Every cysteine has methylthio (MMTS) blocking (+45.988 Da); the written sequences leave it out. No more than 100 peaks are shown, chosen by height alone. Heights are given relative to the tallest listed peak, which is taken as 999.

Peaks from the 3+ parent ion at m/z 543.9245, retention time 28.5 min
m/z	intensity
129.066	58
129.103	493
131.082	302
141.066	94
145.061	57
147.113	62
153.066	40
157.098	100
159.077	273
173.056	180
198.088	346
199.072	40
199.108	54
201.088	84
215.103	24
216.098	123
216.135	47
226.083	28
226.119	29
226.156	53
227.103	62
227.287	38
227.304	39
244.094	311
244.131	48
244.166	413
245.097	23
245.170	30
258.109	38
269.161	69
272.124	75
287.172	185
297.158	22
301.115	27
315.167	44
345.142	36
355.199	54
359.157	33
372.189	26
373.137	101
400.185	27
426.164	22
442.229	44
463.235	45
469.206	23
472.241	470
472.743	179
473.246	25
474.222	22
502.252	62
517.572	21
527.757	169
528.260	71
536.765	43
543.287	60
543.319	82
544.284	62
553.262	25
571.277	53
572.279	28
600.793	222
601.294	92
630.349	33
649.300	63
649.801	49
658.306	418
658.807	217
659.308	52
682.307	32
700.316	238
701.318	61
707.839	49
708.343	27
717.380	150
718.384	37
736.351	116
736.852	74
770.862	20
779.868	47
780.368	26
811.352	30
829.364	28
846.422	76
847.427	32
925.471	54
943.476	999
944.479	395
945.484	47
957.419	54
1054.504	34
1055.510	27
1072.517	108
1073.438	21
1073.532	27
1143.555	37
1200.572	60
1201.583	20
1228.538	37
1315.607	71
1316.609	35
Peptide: ASGVDGAEPESKEEPK - 0.99
Molecular formula: C67H108N18O29 | Monoisotopic mass: 1628.7530 Da | Bond coverage: 14 of 15 | Protein match: Large ribosomal subunit protein cL37 (PSRP5, Q9LER7) | Location: 67-82 | Neutral mass: 1628.752 Da | Specificity: one end was not made by the enzyme | Order taken from the database: none
Peaks accounted for: 943.476 [y8+], 129.103 [y1-H2O+], 472.241 [y8++], 658.306 [y12++], 244.166 [y2+], 944.479 [y8+ M+1], 198.088 [b3-H2O+], 244.094 [DGA internal], 131.082 [a2+], 159.077 [b2+], 700.316 [PESKEE internal], 600.793 [y11++], 658.807 [y12++ M+1], 287.172 [a4+], 173.056 [DG internal], 472.743 [y8++ M+1], 527.757 [y9-H2O++], 717.380 [y6+], 216.098 [b3+], 736.351 [y14++], 1072.517 [y9+], 373.137 [DGAE internal], 157.098 [GV internal], 141.066 [b2-H2O+], 601.294 [y11++ M+1], 201.088 [AE internal], 846.422 [y7+], 272.124 [GVD internal], 736.852 [y14++ M+1], 1315.607 [y12+], 528.260 [y9-H2O++ M+1], 649.300 [y12-H2O++], 147.113 [y1+], 502.252 [y4+], 227.103 [EP internal], 701.318 [PESKEE internal M+1], 1200.572 [y11+], 129.066 [GA internal], 145.061 [SG internal], 199.108 [EP-CO internal], 355.199 [y3-H2O+], 925.471 [y8-H2O+], 226.156 [y2-H2O+], 571.277 [PESKE internal], 659.308 [y12++ M+2], 649.801 [y12-H2O++ M+1], 707.839 [y13++], 244.131 [SGV internal], 945.484 [y8+ M+2], 216.135 [SK internal], 779.868 [y15++], 463.235 [y8-H2O++], 315.167 [b4+], 442.229 [PESK internal], 536.765 [y9++], 258.109 [GAE internal], 718.384 [y6+ M+1], 1143.555 [y10+], 1316.609 [y12+ M+1], 1054.504 [y9-H2O+], 630.349 [y5+], 359.157 [SGVD internal], 847.427 [y7+ M+1], 245.170 [y2+ M+1], 226.119 [SGV-H2O internal], 572.279 [PESKE internal M+1], 708.343 [y13++ M+1], 1055.510 [y9-H2O+ M+1], 780.368 [y15++ M+1], 473.246 [y8++ M+2], 215.103 [VD internal], 469.206 [b6-H2O+], 245.097 [DGA internal M+1], 297.158 [b4-H2O+], 474.222 [ESKE internal], 1201.583 [y11+ M+1], 770.862 [y15-H2O++]

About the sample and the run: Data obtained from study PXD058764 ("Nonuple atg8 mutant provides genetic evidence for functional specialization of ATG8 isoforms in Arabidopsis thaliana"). Sample origin: Arabidopsis thaliana. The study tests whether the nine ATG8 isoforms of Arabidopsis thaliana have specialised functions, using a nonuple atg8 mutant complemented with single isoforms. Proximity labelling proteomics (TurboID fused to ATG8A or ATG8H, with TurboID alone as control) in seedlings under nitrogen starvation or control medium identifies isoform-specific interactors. Recorded for this sample: strain: Col-0; material: seedlings, 7-day-old; extract: streptavidin pull-down of biotinylated proteins, on-bead trypsin digest. The proteins had been digested by trypsin. Recorded with HCD fragmentation (instrument: Orbitrap Exploris 480).